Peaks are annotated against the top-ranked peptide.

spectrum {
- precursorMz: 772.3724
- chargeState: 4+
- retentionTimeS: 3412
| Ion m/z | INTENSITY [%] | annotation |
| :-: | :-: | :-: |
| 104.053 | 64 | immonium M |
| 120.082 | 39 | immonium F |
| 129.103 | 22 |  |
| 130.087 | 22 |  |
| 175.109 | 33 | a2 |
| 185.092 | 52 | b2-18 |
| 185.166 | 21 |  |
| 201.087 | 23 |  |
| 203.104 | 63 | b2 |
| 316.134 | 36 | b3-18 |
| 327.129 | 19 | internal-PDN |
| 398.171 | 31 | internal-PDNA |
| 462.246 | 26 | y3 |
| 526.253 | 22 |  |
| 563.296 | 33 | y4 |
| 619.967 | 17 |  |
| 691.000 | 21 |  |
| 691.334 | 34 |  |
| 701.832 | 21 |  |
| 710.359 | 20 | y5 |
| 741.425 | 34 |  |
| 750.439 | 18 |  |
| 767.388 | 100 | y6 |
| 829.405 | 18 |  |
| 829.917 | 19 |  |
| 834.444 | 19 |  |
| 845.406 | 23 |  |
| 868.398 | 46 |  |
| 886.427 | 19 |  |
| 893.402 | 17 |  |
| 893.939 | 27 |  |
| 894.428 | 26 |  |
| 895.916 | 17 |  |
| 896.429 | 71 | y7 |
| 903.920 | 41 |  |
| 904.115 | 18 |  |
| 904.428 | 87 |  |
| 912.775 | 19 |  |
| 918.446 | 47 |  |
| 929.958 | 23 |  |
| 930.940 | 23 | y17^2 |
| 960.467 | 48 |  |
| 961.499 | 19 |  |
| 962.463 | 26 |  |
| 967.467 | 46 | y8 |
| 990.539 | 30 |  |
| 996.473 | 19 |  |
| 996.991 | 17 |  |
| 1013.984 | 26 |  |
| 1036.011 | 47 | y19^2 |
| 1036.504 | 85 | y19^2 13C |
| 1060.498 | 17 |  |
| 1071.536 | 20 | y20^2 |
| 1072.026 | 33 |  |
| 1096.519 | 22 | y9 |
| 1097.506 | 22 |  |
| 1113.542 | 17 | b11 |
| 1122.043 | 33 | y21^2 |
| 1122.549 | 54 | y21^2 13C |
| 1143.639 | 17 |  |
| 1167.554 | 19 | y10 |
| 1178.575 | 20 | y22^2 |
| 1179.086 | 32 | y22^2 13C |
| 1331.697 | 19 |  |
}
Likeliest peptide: TTMPDNALTAPLATALDALAEAEGFTWTR, carrying a potassium ion in place of a proton (+37.956 Da) at an undetermined site - probable, 90%
Protein: NADH dehydrogenase subunit C (Dvul_0965, A0A0H3A757); Position in protein: 2-30; Protein's organism: Nitratidesulfovibrio vulgaris; Observed mass: 3085.460 Da

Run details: The study covers Nitratidesulfovibrio vulgaris str. Hildenborough and Methanococcus maripaludis S2. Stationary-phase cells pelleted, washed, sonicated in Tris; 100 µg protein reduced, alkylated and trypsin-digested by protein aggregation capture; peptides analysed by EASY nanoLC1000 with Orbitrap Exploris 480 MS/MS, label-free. The sample: material: whole cells; medium: CCMA medium, anaerobic, 37 °C; time: stationary phase. Proteolytic enzyme: trypsin. Mass spectrometer Orbitrap Exploris 480, fragmentation HCD.